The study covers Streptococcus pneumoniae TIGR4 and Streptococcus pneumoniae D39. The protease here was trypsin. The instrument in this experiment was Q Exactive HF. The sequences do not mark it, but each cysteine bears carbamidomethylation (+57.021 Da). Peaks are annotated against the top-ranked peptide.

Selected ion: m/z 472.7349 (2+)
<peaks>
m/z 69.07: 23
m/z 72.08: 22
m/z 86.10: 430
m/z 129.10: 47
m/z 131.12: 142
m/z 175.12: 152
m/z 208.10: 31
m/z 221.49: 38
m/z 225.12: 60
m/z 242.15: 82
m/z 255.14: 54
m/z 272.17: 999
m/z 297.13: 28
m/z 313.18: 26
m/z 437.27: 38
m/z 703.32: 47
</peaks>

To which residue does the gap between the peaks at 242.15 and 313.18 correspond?
Spacing 71.03 -> alanine (A), residue mass 71.04.

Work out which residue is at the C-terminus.
Arginine, i.e. R.

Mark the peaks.
175.12	y1
272.17	y2
703.32	y6
242.15	b2
313.18	b3
255.14	y2-17
225.12	b2-17
86.10	L/I immonium

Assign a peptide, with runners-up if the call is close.
* IQANMDPR	0.99

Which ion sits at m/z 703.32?
The ion at m/z 703.32 is y6, corresponding to the last 6 residues (ANMDPR), charge 1+.

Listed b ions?
b2 and b3.

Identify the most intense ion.
It is y2 at m/z 272.17: the last 2 residues (PR), charge 1+.

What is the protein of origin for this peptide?
Peptide chain release factor 3 (prfC, Q04M39, Streptococcus pneumoniae), residues 292 to 299.